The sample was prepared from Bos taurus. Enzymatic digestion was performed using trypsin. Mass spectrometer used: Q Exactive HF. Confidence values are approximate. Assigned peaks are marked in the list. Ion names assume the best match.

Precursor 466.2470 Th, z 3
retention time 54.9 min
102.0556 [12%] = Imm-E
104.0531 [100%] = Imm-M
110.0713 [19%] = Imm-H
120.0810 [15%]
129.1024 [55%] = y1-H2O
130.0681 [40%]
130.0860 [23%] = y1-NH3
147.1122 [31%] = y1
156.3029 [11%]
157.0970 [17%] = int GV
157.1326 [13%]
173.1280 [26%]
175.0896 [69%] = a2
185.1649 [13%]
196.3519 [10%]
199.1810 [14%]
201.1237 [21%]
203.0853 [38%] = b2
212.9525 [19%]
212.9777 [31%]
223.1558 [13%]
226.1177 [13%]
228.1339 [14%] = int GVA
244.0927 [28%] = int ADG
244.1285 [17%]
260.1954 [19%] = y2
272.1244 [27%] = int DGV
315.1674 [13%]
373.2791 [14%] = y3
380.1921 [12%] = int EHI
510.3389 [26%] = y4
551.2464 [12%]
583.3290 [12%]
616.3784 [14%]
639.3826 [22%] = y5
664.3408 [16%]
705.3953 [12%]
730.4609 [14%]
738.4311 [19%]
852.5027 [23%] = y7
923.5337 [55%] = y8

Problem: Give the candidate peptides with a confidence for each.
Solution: MADGVANVEHILK 99%

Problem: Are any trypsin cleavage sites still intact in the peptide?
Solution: Missed sites: 0.

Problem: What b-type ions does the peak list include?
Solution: b2.

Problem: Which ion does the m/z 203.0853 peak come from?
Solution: Identity of m/z 203.0853: b2 - the first 2 residues (MA), charge 1+.